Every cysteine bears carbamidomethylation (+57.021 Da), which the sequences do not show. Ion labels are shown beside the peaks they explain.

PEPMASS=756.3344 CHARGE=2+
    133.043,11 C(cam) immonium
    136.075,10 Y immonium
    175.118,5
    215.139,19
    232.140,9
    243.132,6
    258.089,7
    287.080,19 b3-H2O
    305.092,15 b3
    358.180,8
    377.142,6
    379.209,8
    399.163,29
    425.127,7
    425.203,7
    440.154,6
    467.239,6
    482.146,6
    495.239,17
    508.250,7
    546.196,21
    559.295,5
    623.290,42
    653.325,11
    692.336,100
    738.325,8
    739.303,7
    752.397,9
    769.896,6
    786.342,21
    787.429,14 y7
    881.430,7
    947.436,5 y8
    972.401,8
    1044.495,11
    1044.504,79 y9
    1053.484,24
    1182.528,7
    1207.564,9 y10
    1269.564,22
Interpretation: GSCYPCPETVDVK (confidence 90%)
Mods: only the fixed ones; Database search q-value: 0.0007; Protein: NF-X1-type zinc finger protein NFXL1 (NFXL1, Q6ZNB6); Location: 515-527; Measured neutral mass: 1510.654 Da

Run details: The sample was sourced from Homo sapiens. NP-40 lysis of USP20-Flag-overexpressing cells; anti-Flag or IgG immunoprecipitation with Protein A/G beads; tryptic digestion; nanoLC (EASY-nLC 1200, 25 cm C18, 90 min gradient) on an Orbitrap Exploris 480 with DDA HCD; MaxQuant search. The peptides come from proteins digested with trypsin. Instrument: Orbitrap Exploris 480. Peaks come from MaxQuant's processed lists, in which most multiply charged fragments are given as 1+.